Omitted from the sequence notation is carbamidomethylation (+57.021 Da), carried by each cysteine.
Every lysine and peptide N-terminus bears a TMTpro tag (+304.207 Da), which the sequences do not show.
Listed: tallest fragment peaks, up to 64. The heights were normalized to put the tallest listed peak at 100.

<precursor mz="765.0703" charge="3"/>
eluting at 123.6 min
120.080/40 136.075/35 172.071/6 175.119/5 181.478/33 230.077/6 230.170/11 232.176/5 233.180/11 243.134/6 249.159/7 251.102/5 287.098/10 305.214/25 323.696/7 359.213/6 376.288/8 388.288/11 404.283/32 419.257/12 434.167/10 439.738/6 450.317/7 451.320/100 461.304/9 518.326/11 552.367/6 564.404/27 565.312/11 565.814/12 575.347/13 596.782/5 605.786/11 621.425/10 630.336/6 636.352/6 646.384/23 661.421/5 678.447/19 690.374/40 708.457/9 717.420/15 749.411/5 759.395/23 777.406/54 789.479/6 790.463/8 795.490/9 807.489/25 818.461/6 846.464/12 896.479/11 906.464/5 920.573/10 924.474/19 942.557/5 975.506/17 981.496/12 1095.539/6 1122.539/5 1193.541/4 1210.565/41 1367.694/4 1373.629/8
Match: VGNDSFGNDYIENLK
Conf.: 99%
Mods: only the fixed ones; Formula: C89[13C]14H159N21[15N]4O33; Calculated mass: 2292.1883 Da; Precursor error: +0.3 ppm; Bond coverage: 14 of 14; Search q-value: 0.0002; From protein: Ribokinase (Rbks, Q8R1Q9); Residues: 76-90; Taxon: Mus musculus; Precursor neutral mass: 2292.189 Da
Assignments:
120.080/40(F immonium) 136.075/35(Y immonium) 172.071/6(int(GN)) 175.119/5(unknown) 181.478/33(unknown) 230.077/6(int(ND)) 230.170/11(unknown) 232.176/5(unknown) 233.180/11(unknown) 243.134/6(int(IE)) 249.159/7(unknown) 251.102/5(unknown) 287.098/10(int(GND)) 305.214/25(intact tag) 323.696/7(unknown) 359.213/6(unknown) 376.288/8(a(1)) 388.288/11(unknown) 404.283/32(b(1)) 419.257/12(unknown) 434.167/10(int(FGND)) 439.738/6(unknown) 450.317/7(unknown) 451.320/100(y(1)) 461.304/9(b(2)) 518.326/11(unknown) 552.367/6(unknown) 564.404/27(y(2)) 565.312/11(unknown) 565.814/12(unknown) 575.347/13(b(3)) 596.782/5(unknown) 605.786/11(unknown) 621.425/10(unknown) 630.336/6(unknown) 636.352/6(unknown) 646.384/23(unknown) 661.421/5(y(3)-17) 678.447/19(y(3)) 690.374/40(b(4)) 708.457/9(unknown) 717.420/15(unknown) 749.411/5(a(5)) 759.395/23(precursor-17^3) 777.406/54(b(5)) 789.479/6(y(4)-18) 790.463/8(y(4)-17) 795.490/9(unknown) 807.489/25(y(4)) 818.461/6(unknown) 846.464/12(unknown) 896.479/11(a(6)) 906.464/5(b(6)-18) 920.573/10(y(5)) 924.474/19(b(6)) 942.557/5(unknown) 975.506/17(unknown) 981.496/12(b(7)) 1095.539/6(b(8)) 1122.539/5(unknown) 1193.541/4(b(9)-17) 1210.565/41(b(9)) 1367.694/4(unknown) 1373.629/8(b(10))
Likely also present: NVQAEEM(+15.99)VEFSSGLK, charge 3, m/z 764.74; its peaks: 518.326 b(2), 621.425 y(3), 646.384 b(3), 708.457 y(4), 717.420 b(4), 795.490 y(5), 846.464 b(5), 942.557 y(6), 975.506 b(6), 1122.539 b(7)

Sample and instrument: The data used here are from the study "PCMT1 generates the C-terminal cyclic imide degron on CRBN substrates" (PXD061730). The study's record names Homo sapiens and Mus musculus. Experimental condition: run type: fraction series; material: hippocampus; tmt channels: wild type and Crbn knockout mice (4 each); fraction: 4. Protein cleavage by trypsin. The fragmentation method was HCD, and the measurements were made on Orbitrap Eclipse.